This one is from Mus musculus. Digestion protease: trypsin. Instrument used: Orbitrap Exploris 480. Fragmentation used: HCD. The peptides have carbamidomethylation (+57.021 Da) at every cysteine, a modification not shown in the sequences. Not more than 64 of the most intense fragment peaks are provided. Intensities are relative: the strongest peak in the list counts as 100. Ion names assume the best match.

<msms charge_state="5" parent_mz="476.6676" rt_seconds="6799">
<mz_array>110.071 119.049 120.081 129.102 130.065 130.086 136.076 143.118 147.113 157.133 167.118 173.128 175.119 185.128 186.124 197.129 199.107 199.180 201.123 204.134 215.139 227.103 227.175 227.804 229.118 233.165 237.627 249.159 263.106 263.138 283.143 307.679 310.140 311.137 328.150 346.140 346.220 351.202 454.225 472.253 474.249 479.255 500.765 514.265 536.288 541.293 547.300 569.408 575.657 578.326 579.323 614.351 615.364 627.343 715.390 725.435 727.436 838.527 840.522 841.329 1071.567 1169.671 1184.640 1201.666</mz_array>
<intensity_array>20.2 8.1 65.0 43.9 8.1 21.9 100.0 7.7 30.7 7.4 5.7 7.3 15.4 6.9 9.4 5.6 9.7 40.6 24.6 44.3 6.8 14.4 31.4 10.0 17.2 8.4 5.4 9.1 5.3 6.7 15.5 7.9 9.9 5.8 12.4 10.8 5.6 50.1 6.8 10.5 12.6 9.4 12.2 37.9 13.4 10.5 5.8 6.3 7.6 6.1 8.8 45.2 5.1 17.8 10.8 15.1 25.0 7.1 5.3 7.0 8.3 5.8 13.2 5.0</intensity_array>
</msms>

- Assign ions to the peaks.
  147.113 (y1), 204.134 (y2), 351.202 (y3), 514.265 (y4), 627.343 (y5), 229.118 (b2), 479.255 (b4), 578.326 (b5), 715.390 (b6), 472.253 (b8²⁺), 500.765 (b9²⁺), 1071.567 (b10), 536.288 (b10²⁺), 1184.640 (b11), 547.300 (b15³⁺), 129.102 (y1-H2O), 130.086 (y1-NH3), 186.124 (y2-H2O), 201.123 (a2), 157.133 (internal-AI-CO), 185.128 (internal-AI), 197.129 (internal-TI-H2O), 199.107 (internal-PE-CO), 199.180 (internal-IL-CO), 215.139 (internal-TI), 227.103 (internal-PE), 227.175 (internal-IL), 283.143 (internal-YF-CO), 310.140 (internal-PET-H2O), 311.137 (internal-YF), 328.150 (internal-PET), 110.071 (imm H), 120.081 (imm F), 136.076 (imm Y)

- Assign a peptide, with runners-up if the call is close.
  {"VELHVHLDGAIKPETILYFGK": "99%"}

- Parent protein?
  Adenosine deaminase (Ada, P03958), residues 12 to 32.

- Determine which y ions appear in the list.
  y1, y2, y3, y4 and y5.